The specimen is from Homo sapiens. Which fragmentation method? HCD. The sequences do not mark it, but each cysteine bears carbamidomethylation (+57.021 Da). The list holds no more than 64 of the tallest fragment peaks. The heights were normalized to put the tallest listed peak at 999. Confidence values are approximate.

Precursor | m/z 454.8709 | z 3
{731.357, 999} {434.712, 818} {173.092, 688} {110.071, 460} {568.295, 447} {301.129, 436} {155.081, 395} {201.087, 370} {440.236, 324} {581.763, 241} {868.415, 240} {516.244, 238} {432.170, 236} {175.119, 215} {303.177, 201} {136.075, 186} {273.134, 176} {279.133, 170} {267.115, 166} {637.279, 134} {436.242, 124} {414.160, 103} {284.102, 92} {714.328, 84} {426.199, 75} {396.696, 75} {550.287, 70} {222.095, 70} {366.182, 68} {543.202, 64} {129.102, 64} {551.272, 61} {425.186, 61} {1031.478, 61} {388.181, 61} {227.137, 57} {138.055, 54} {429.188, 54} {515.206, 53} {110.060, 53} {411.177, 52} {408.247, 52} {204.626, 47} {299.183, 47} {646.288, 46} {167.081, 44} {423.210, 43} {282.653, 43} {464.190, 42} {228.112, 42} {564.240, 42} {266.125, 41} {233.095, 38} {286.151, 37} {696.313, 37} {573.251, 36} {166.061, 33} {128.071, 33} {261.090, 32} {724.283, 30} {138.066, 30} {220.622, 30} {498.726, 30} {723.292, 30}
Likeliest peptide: AEMYHYQHQR
Confidence: firm
Elemental formula: C59H83N19O17S
Calculated mass: 1361.5935 Da
Matched intensity: 77%
From protein: Neural proliferation differentiation and control protein 1 (NPDC1, Q9NQX5)
Observed mass: 1361.591 Da
Matched peaks: 110.071 (imm(H)), 136.075 (imm(Y)), 173.092 (a2+), 175.119 (y1+), 201.087 (b2+), 220.622 (y3++), 233.095 (internal EM-CO), 261.090 (internal EM), 266.125 (internal QH), 273.134 (internal YH-CO), 286.151 (y2-NH3+), 301.129 (internal YH), 303.177 (y2+), 366.182 (y5++), 388.181 (y8+++), 423.210 (y3-NH3+), 426.199 (y6-NH3++), 429.188 (internal HYQ), 432.170 (internal MYH), 434.712 (y6++), 440.236 (y3+), 464.190 (internal YHY), 516.244 (y7++), 550.287 (y4-H2O+), 551.272 (y4-NH3+), 568.295 (y4+), 573.251 (y8-NH3++), 581.763 (y8++), 637.279 (y9-H2O++), 646.288 (y9++), 714.328 (y5-NH3+), 731.357 (y5+), 868.415 (y6+), 1031.478 (y7+)